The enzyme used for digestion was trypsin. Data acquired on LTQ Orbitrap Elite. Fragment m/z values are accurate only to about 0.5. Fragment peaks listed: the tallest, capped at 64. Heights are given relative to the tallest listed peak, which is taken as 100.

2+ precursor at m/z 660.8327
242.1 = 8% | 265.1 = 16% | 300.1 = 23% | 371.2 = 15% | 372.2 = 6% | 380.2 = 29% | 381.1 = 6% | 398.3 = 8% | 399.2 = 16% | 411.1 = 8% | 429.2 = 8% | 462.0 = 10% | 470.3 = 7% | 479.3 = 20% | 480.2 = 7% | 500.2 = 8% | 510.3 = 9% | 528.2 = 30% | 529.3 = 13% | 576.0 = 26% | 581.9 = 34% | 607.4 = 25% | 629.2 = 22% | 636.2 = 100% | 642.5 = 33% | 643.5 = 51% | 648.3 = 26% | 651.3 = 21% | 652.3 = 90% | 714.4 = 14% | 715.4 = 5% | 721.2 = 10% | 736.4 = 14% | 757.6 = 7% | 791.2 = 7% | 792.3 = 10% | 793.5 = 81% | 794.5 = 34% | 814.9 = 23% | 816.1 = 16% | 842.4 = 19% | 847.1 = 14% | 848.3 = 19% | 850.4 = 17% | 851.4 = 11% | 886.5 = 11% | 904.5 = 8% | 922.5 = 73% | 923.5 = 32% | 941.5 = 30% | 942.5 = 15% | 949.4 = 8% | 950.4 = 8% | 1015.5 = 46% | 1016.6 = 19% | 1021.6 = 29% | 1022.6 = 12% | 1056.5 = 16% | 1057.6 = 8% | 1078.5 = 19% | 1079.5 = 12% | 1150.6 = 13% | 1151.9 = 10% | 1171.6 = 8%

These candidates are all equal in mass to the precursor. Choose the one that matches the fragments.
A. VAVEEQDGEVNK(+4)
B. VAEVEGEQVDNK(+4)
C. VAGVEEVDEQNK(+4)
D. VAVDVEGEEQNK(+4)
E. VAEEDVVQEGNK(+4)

Option B: VAEVEGEQVDNK(+4).

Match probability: 99%
Peaks accounted for:
265.1,y2
300.1,b3
371.2,a4
380.2,y3
381.1,y3 13C
399.2,b4
462.0,y8++
479.3,y4
480.2,y4 13C
510.3,b5-H2O
528.2,b5
529.3,b5 13C
576.0,y10++
607.4,y5
652.3,p-H2O++
714.4,b7
715.4,b7 13C
736.4,y6
793.5,y7
794.5,y7 13C
842.4,b8
904.5,y8-H2O
922.5,y8
923.5,y8 13C
941.5,b9
942.5,b9 13C
1021.6,y9
1022.6,y9 13C
1056.5,b10
1057.6,b10 13C
1150.6,y10